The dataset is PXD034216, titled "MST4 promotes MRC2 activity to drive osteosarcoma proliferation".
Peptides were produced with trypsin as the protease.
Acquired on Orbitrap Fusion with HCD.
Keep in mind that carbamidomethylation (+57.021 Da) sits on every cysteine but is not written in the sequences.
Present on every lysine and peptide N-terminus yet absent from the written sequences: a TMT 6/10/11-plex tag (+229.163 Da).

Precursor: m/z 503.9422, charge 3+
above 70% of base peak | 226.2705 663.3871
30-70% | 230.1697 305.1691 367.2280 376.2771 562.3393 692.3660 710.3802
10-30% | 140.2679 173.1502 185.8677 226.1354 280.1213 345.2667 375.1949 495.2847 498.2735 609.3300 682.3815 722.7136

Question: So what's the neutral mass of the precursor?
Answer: 1508.805 Da [(m/z − 1.00728) × 3].

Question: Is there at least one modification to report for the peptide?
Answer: None.

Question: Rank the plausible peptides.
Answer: HQNTHTGEK, secure, 99%

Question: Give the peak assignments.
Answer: 376.28 y(1) +K | 562.34 y(3) +GE | 663.39 y(4) +T | 367.23 b(1) +H | 495.28 b(2) +Q | 609.33 b(3) +N | 305.17 b(3)^2+ | 710.38 b(4) +T | 692.37 b(4)-H2O | 682.38 a(4) | 498.27 parent-NH3^3+ | 230.17 cleaved tag

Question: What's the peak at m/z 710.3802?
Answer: m/z: 710.3802 | Ion: b(4) | Description: the first 4 residues (HQNT), charge 1+

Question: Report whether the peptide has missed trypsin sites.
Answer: Count: 0.

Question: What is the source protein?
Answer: Zinc finger protein 337 (ZNF337, Q9Y3M9), residues 226 to 234; the same sequence is also encoded elsewhere (other genes: 2).

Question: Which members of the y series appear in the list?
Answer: y1, y3 and y4.